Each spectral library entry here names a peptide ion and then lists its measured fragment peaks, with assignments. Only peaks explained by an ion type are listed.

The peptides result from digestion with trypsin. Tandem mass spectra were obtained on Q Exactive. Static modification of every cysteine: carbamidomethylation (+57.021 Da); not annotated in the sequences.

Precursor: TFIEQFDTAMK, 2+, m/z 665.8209
101.072 (0.08) [imm Q]
102.055 (0.06) [imm E]
104.053 (0.04) [imm M]
120.081 (0.30) [imm F]
129.103 (0.23) [y1-18]
130.087 (0.05) [y1-17]
147.113 (0.19) [y1]
173.093 (0.05) [internal TA]
215.139 (0.04) [internal IE-28]
221.128 (1.00) [a2]
243.135 (0.04) [internal IE]
249.123 (0.51) [b2]
278.154 (0.07) [y2]
450.238 (0.14) [y4]
565.263 (0.05) [y5]
712.337 (0.16) [y6]
823.362 (0.07) [y7-17]
840.393 (0.14) [y7]
951.414 (0.06) [y8-18]
969.430 (0.31) [y8]
1082.516 (0.21) [y9]
Certainty: very high

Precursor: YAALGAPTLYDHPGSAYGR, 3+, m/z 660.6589
101.072 (0.05) [internal GA-28]
110.072 (0.15) [imm H]
129.066 (0.03) [internal GA]
136.076 (0.98) [imm Y]
141.103 (0.12) [internal AP-28]
143.119 (0.04) [internal LG-28]
157.134 (0.14) [internal AL-28]
169.098 (0.15) [internal AP]
171.113 (0.18) [internal LG]
175.119 (0.15) [y1]
181.098 (0.12) [internal PT-18]
185.129 (0.12) [internal AL]
197.128 (0.07) [internal TL-18]
199.109 (0.15) [internal PT]
207.113 (0.62) [a2]
215.139 (0.12) [internal TL]
235.107 (1.00) [b2]
242.150 (0.19) [internal ALG]
294.182 (0.12) [internal PTL-18]
306.145 (0.66) [b3]
312.192 (0.07) [internal PTL]
313.187 (0.07) [internal AALG]
590.284 (0.13) [internal PTLYD]
610.297 (0.15) [y6]
618.297 (0.14) [y11(2+)]
668.818 (0.04) [y12(2+)]
707.346 (1.00) [y7]
708.840 (0.05) [y13-17(2+)]
717.344 (0.75) [y13(2+)]
727.345 (0.07) [internal PTLYDH]
752.861 (0.06) [y14(2+)]
781.378 (0.23) [y15(2+)]
837.920 (0.06) [y16(2+)]
844.405 (0.57) [y8]
959.440 (0.26) [y9]
1122.499 (0.36) [y10]
1235.581 (0.07) [y11]
1433.688 (0.14) [y13]
Certainty: very high

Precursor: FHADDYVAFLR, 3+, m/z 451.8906
110.072 (0.25) [imm H]
120.081 (0.44) [imm F]
136.076 (1.00) [imm Y]
158.092 (0.09) [y1-17]
175.119 (0.57) [y1]
191.117 (0.10) [internal AF-28]
219.113 (0.09) [internal AF]
271.178 (0.06) [y2-17]
285.134 (0.29) [b2]
288.203 (0.24) [y2]
435.270 (0.35) [y3]
506.309 (0.94) [y4]
586.226 (0.31) [b5]
605.380 (0.09) [y5]
721.292 (0.10) [a6]
749.287 (0.31) [b6]
Certainty: very high

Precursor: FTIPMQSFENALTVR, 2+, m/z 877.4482
101.071 (0.12) [imm Q]
120.081 (0.28) [imm F]
175.119 (0.26) [y1]
201.106 (0.32) [internal PM-28]
221.129 (0.19) [a2]
229.100 (0.24) [internal PM]
231.113 (0.41) [b2-18]
249.124 (0.24) [b2]
274.187 (0.05) [y2]
344.196 (0.05) [b3-18]
357.159 (0.31) [internal PMQ]
362.203 (0.05) [b3]
375.234 (0.13) [y3]
444.190 (0.05) [internal PMQS]
488.317 (0.06) [y4]
559.352 (0.05) [y5]
573.792 (0.10) [y10-18(2+)]
673.396 (0.16) [y6]
687.849 (0.04) [y12-18(2+)]
688.336 (0.04) [y12-17(2+)]
696.850 (0.29) [y12(2+)]
802.446 (0.22) [y7]
949.507 (0.23) [y8]
1036.543 (0.63) [y9]
1147.565 (0.16) [y10-17]
1164.595 (0.48) [y10]
1295.623 (0.14) [y11]
1392.693 (1.00) [y12]
Certainty: very high

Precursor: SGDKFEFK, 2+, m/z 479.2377
102.055 (0.04) [imm E]
117.066 (0.11) [a2]
120.081 (0.53) [imm F]
129.102 (1.00) [y1-18]
130.086 (0.41) [y1-17]
145.061 (0.16) [b2]
147.113 (0.48) [y1]
260.088 (0.05) [b3]
277.151 (0.03) [y2-17]
294.181 (0.49) [y2]
349.696 (0.03) [y5(2+)]
388.185 (0.04) [b4]
405.213 (0.08) [y3-18]
407.211 (0.04) [y6(2+)]
423.225 (0.04) [y3]
424.186 (0.03) [internal FEF]
435.720 (0.15) [y7(2+)]
470.239 (0.03) [prec-18(2+)]
517.239 (0.15) [b5-18]
535.250 (0.12) [b5]
570.292 (0.20) [y4]
646.286 (0.05) [b6-18]
664.293 (0.26) [b6]
698.384 (0.05) [y5]
811.360 (0.03) [b7]
813.417 (0.09) [y6]
870.430 (0.08) [y7]
Certainty: very high